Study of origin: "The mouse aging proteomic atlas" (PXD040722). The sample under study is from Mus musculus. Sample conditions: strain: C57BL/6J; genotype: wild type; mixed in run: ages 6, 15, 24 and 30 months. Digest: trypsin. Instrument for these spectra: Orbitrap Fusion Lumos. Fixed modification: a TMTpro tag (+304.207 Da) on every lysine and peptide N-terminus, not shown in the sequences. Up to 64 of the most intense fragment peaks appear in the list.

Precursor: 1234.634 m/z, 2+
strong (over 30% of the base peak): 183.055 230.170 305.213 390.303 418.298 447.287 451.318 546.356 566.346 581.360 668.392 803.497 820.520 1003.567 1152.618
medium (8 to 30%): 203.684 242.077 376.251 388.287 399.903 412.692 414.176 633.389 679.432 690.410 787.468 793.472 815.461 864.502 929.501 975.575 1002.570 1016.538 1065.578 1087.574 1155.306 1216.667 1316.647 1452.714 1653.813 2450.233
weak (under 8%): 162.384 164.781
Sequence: IYSFNSANDSGGSANLDK
Confidence: very high
Runners-up: none
PTMs: only the fixed ones; Theoretical neutral mass: 2467.2476 Da; Intensity explained: 52%; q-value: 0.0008; Protein match: ATP-dependent RNA helicase DHX29 (Dhx29, Q6PGC1); Residues: 64-81; Species: Mus musculus; Measured neutral mass: 2467.253 Da
Annotated peaks:
* 305.213 = cleaved tag
* 390.303 = a1
* 418.298 = b1
* 451.318 = y1
* 566.346 = y2
* 581.360 = b2
* 668.392 = b3
* 679.432 = y3
* 787.468 = a4
* 793.472 = y4
* 815.461 = b4
* 864.502 = y5
* 929.501 = b5
* 1016.538 = b6
* 1065.578 = y8
* 1087.574 = b7
* 1152.618 = y9
* 1316.647 = b9
* 1452.714 = y12
* 1653.813 = y14